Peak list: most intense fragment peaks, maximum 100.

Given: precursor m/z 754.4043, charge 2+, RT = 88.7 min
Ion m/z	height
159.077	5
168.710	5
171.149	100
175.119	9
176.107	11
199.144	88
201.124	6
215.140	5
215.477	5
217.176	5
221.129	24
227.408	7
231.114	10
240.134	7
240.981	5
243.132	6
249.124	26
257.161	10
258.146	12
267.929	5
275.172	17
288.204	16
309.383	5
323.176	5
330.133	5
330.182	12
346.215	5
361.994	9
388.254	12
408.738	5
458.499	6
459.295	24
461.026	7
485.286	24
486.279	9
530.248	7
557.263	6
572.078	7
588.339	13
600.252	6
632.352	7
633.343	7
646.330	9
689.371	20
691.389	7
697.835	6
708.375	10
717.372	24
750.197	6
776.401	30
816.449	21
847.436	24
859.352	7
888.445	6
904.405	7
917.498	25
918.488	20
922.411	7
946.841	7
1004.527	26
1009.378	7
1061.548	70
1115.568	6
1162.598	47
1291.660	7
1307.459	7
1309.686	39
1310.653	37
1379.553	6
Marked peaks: TG internal at 159.077 | a2 at 171.149 | b2 at 199.144 | TV internal at 201.124 | FT-CO internal at 221.129 | FT-H2O internal at 231.114 | FT internal at 249.124 | y2-H2O at 257.161 | y2-NH3 at 258.146 | y2 at 275.172 | EEA internal at 330.133 | b3 at 346.215 | y3 at 388.254 | y4 at 459.295 | b5-H2O at 486.279 | y5 at 588.339 | y12-H2O²⁺ at 646.330 | y6 at 717.372 | y7 at 816.449 | y8 at 917.498 | y9 at 1004.527 | y10 at 1061.548 | y11 at 1162.598 | y12-H2O at 1291.660 | y12 at 1309.686
Proposed peptides: {"VVFTGSTVEEAIQK": 0.99}
Modifications: none
Elemental formula: C67H110N16O23
Precursor mass error: +0.7 ppm
Share of listed intensity explained: 60%
Bonds covered: 11 of 13
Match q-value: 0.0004
Order not fixed by the main ion series: Q13-K14

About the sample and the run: Organism(s): Streptococcus pneumoniae D39. Conditions of this sample: strain: D39; material: cell lysate; medium: C+Y medium; time: exponential phase (OD600 0.2); extract: GFP-Trap pull-down. Peptides were produced with trypsin as the protease. What were the spectra measured on? Orbitrap Exploris 480.